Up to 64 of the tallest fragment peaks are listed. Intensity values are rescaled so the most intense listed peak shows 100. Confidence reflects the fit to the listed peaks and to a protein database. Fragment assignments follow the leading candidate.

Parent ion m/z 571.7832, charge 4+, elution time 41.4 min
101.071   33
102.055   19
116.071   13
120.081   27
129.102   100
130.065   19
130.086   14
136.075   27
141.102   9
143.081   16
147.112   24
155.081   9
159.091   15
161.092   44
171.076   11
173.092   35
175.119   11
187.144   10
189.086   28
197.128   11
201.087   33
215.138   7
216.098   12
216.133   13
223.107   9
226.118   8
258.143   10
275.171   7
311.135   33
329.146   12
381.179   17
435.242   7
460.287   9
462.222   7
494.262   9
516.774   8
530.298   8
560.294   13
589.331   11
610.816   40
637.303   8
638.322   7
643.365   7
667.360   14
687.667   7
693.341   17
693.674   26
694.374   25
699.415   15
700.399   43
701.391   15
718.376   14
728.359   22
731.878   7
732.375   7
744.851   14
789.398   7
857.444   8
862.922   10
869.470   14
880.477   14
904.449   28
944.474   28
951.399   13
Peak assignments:
y1-H2O+ 129.102
a2+ 161.092
y10++ 610.816
immonium Q 101.071
b2+ 189.086
y7+ 904.449
immonium F 120.081
y1+ 147.112
y18+++ 728.359
immonium E 102.055
immonium W 159.091
y1-NH3+ 130.086
y6+ 718.376
y11++ 667.360
b8+ 951.399
y9++ 560.294
y5+ 589.331
b2-H2O+ 171.076
y2-NH3+ 258.143
y14++ 862.922
y4+ 460.287
y8++ 516.774
y12++ 13C 732.375
y2+ 275.171
y13++ 789.398
y12++ 731.878
Sequence: TSQDKFDEITSKWEEGKQK, 99%
PTMs: none; Molecular formula: C99H154N26O36; Share of listed intensity explained: 48%; Protein's organism: Homo sapiens; Stretches of unproven order: Q3-K5, G16-K17

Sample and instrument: Sampled organism(s): Homo sapiens. Experimental condition: material: ejaculated spermatozoa. Protease for the digest: trypsin. Fragmentation was carried out by HCD.